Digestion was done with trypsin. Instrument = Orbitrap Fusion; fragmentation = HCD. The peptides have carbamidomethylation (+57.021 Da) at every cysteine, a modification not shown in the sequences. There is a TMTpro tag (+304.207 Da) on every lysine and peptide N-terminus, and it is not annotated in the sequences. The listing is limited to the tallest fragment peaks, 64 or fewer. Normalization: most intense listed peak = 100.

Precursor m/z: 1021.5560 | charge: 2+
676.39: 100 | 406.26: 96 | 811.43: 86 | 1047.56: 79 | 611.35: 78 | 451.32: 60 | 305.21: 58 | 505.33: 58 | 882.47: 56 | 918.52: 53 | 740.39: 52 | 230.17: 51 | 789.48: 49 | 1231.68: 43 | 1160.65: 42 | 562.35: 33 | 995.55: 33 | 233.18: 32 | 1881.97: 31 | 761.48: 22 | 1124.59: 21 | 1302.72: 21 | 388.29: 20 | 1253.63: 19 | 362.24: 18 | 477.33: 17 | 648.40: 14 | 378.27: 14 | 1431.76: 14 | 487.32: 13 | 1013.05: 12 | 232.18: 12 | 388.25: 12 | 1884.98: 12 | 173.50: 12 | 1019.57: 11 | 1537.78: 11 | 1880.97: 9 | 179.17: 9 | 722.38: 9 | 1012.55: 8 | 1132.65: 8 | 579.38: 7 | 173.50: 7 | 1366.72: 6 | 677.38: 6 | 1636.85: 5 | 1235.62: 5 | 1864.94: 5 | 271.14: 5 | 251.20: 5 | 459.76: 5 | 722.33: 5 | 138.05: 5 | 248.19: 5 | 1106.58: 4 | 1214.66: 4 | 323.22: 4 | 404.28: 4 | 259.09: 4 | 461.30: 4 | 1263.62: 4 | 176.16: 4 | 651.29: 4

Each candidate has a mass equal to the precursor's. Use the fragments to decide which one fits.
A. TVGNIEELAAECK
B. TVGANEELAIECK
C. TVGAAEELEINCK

Final answer: A, TVGNIEELAAECK. The number of matched b and y ions is 22 for A, 10 for B and 8 for C.

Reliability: secure
Peak annotations:
internal EE 259.09
internal VGN 271.14
intact tag 305.21
a1 378.27
b1 406.26
y1 451.32
a2 477.33
b2-H2O 487.32
b2 505.33
b3 562.35
y2 611.35
a4 648.40
b4 676.39
y3-H2O 722.38
y3 740.39
a5 761.48
b5 789.48
y4 811.43
y5 882.47
b6 918.52
y6 995.55
precursor-H2O^2+ 1012.55
precursor-NH3^2+ 1013.05
a7 1019.57
b7 1047.56
y7-H2O 1106.58
y7 1124.59
a8 1132.65
b8 1160.65
b9-NH3 1214.66
b9 1231.68
y8-H2O 1235.62
y8 1253.63
b10 1302.72
y9 1366.72
b11 1431.76
y11 1537.78
y12 1636.85